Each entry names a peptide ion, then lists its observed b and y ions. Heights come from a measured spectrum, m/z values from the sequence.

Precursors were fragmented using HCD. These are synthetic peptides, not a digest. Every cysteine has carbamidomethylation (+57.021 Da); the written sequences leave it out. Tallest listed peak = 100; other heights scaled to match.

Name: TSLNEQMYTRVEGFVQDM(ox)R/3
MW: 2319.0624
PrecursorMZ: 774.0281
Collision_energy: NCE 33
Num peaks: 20
175.1190 27 y1
189.0870 75 b2
302.1711 5 b3
322.1544 100 y2
416.2140 13 b4
437.1813 5 y3
545.2566 18 b5
565.2399 22 y4
626.8088 11 y10^2+
664.3083 7 y5
677.3326 27 y11^2+
758.8643 65 y12^2+
811.3767 5 y6
824.3845 62 y13^2+
868.3982 35 y7
888.4138 62 y14^2+
952.9351 58 y15^2+
997.4407 12 y8
1009.9566 94 y16^2+
1066.4987 33 y17^2+

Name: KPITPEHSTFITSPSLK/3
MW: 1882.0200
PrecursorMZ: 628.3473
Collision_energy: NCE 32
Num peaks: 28
147.1128 41 y1
226.1550 14 b2
260.1969 15 y2
339.2391 13 b3
402.2242 50 b7^2+
440.2867 11 b4
444.2816 100 y4
445.7402 22 b8^2+
496.2640 15 b9^2+
531.3137 36 y5
569.7982 16 b10^2+
609.3299 31 y11^2+
626.3402 11 b11^2+
632.3614 59 y6
666.3821 42 b6
676.8641 12 b12^2+
722.3776 67 y13^2+
745.4454 49 y7
772.9014 69 y14^2+
803.4410 19 b7
829.4434 18 y15^2+
868.9645 31 b16^2+
877.9698 84 y16^2+
892.5139 53 y8
993.5615 44 y9
1080.5935 58 y10
1217.6525 10 y11
1443.7478 21 y13

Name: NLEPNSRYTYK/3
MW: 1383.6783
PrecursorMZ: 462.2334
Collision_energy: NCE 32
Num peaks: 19
147.1128 23 y1
228.1343 11 b2
310.1761 9 y2
357.1768 4 b3
365.6978 2 y5^2+
409.2138 3 y6^2+
411.2238 2 y3
454.2296 2 b4
466.2352 5 y7^2+
514.7616 100 y8^2+
568.2725 2 b5
574.2871 2 y4
579.2829 12 y9^2+
635.8250 2 y10^2+
730.3882 15 y5
811.4057 1 b7
817.4203 5 y6
931.4632 8 y7
1028.5160 6 y8

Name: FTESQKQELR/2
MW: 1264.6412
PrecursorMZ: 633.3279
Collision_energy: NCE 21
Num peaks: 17
175.1190 23 y1
249.1234 18 b2
288.2030 100 y2
378.1660 5 b3
417.2456 15 y3
444.7485 26 y7^2+
509.2698 62 y8^2+
545.3042 30 y4
559.7936 38 y9^2+
593.2566 14 b5
673.3992 30 y5
721.3515 12 b6
801.4577 11 y6
888.4897 37 y7
978.4527 87 b8
1017.5323 21 y8
1091.5367 17 b9

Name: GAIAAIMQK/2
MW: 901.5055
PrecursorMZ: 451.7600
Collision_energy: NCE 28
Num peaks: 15
129.0659 6 b2
147.1128 7 y1
242.1499 24 b3
275.1714 10 y2
313.1870 7 b4
331.1887 1 y6^2+
384.2242 5 b5
387.7307 6 y7^2+
406.2119 20 y3
497.3082 1 b6
519.2960 17 y4
590.3331 56 y5
628.3487 1 b7
661.3702 100 y6
774.4542 15 y7

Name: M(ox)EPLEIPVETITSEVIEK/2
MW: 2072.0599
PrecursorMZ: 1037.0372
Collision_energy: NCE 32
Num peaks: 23
147.1128 2 y1
276.1554 4 y2
277.0853 18 b2
374.1380 6 b3
389.2395 6 y3
487.2221 13 b4
488.3079 5 y4
616.2647 33 b5
617.3505 2 y5
672.8665 4 y12^2+
704.3825 8 y6
729.3488 20 b6
805.4302 10 y7
898.9982 2 y16^2+
918.5142 4 y8
1019.5619 6 y9
1148.6045 4 y10
1247.6730 3 y11
1344.7257 100 y12
1457.8097 14 y13
1586.8523 5 y14
1699.9364 1 y15
1796.9891 2 y16

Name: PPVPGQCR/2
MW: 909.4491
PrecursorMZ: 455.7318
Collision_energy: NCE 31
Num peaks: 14
175.1190 3 y1
195.1128 8 b2
294.1812 14 b3
309.1448 37 y5^2+
335.1496 1 y2
358.6790 2 y6^2+
391.2340 1 b4
407.2054 3 y7^2+
463.2082 1 y3
520.2296 6 y4
576.3140 1 b6
617.2824 100 y5
716.3508 13 y6
813.4036 38 y7

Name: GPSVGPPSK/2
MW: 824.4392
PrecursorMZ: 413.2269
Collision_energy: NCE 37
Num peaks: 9
147.1128 50 y1
155.0815 100 b2
234.1448 22 y2
242.1135 23 b3
331.1976 80 y3
336.1898 32 y7^2+
341.1819 17 b4
495.2562 9 b6
671.3723 46 y7

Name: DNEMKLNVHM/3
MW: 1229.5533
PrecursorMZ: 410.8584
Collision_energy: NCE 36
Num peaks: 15
150.0583 37 y1
193.5965 1 y3^2+
230.0771 25 b2
250.6179 1 y4^2+
287.1172 100 y2
307.1600 2 y5^2+
359.1198 6 b3
371.2074 47 y6^2+
386.1856 23 y3
436.7277 18 y7^2+
500.2286 32 y4
541.2584 2 b9^2+
613.3126 32 y5
741.4076 10 y6
872.4481 1 y7

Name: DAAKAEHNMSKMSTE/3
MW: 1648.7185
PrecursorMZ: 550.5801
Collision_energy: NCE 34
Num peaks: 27
148.0604 100 y1
187.0713 62 b2
249.1081 48 y2
258.1085 11 b3
298.1414 4 y5^2+
336.1401 8 y3
362.1747 54 b7^2+
386.2034 6 b4
419.1961 67 b8^2+
457.2405 12 b5
467.1806 5 y4
532.7286 20 y9^2+
586.2831 25 b6
592.2798 15 b11^2+
595.2756 9 y5
632.7684 15 y11^2+
657.8001 11 b12^2+
682.3076 36 y6
696.8159 26 y12^2+
723.3420 26 b7
732.3345 30 y13^2+
751.8400 4 b14^2+
767.8530 4 y14^2+
813.3481 17 y7
927.3911 16 y8
1055.4575 6 b10
1064.4500 4 y9

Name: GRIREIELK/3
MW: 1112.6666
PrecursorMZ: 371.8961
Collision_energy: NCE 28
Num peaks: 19
147.1128 12 y1
214.1299 1 b2
242.1611 2 b4^2+
260.1969 9 y2
306.6824 8 b5^2+
327.2139 1 b3
363.2245 8 b6^2+
389.2395 1 y3
394.2372 1 y6^2+
427.7458 100 b7^2+
450.7793 2 y7^2+
483.3150 1 b4
484.2878 16 b8^2+
502.3235 1 y4
528.8298 1 y8^2+
612.3576 1 b5
631.3661 1 y5
725.4417 1 b6
854.4843 2 b7

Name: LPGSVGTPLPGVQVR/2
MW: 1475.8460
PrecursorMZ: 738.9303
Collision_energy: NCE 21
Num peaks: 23
175.1190 9 y1
211.1441 5 b2
268.1656 4 b3
274.1874 3 y2
355.1976 10 b4
402.2459 7 y3
454.2660 33 b5
511.2875 8 b6
558.3358 3 y5
612.3351 45 b7
633.8619 3 y13^2+
655.3886 41 y6
682.3882 58 y14^2+
709.3879 3 b8
822.4720 24 b9
865.5254 100 y8
966.5731 12 y9
1023.5945 47 y10
1075.6146 5 b12
1122.6630 10 y11
1209.6949 3 y12
1266.7164 9 y13
1302.7416 4 b14

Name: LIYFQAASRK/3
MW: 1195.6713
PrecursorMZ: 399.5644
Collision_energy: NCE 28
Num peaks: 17
147.1128 3 y1
227.1754 19 b2
266.6637 2 y5^2+
303.2139 2 y2
330.6930 11 y6^2+
390.2387 18 b3
390.2459 18 y3
404.2272 46 y7^2+
461.2831 43 y4
485.7589 77 y8^2+
532.3202 89 y5
537.3071 2 b4
542.3009 22 y9^2+
660.3787 100 y6
807.4399 43 b7
807.4471 43 y7
970.5105 6 y8

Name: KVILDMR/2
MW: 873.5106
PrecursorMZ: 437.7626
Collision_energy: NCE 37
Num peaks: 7
175.1190 17 y1
228.1707 3 b2
306.1594 100 y2
421.1864 4 y3
534.2704 7 y4
647.3545 32 y5
746.4229 19 y6